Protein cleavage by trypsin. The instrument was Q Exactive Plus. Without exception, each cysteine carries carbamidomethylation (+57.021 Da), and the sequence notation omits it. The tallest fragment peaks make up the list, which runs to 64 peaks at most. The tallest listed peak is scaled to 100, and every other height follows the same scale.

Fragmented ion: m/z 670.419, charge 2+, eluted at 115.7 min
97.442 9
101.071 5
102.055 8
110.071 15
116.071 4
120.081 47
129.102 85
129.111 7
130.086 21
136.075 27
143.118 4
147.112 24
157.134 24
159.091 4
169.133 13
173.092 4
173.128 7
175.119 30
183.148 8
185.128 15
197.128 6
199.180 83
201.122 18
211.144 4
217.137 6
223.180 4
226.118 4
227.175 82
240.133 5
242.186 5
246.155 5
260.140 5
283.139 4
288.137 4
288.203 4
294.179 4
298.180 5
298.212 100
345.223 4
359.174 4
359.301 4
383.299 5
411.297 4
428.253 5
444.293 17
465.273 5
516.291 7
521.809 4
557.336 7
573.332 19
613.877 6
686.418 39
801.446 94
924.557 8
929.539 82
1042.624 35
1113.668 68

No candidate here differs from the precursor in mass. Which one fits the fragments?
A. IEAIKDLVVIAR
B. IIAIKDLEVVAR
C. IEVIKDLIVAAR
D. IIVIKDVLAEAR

It's B: IIAIKDLEVVAR. Count of matched b and y ions: 3 for A, 16 for B, 3 for C and 6 for D.

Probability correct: 99%
Fragment annotation: 102.055 is imm. E; 157.134 is internal-IA-28; 175.119 is y1; 185.128 is internal-IA; 199.180 is a2; 227.175 is b2; 242.186 is internal-IK; 246.155 is y2; 298.212 is b3; 345.223 is y3; 383.299 is a4; 411.297 is b4; 428.253 is internal-AIKD; 444.293 is y4; 465.273 is y8^2+; 557.336 is y10^2+; 573.332 is y5; 613.877 is y11^2+; 686.418 is y6; 801.446 is y7; 929.539 is y8; 1042.624 is y9; 1113.668 is y10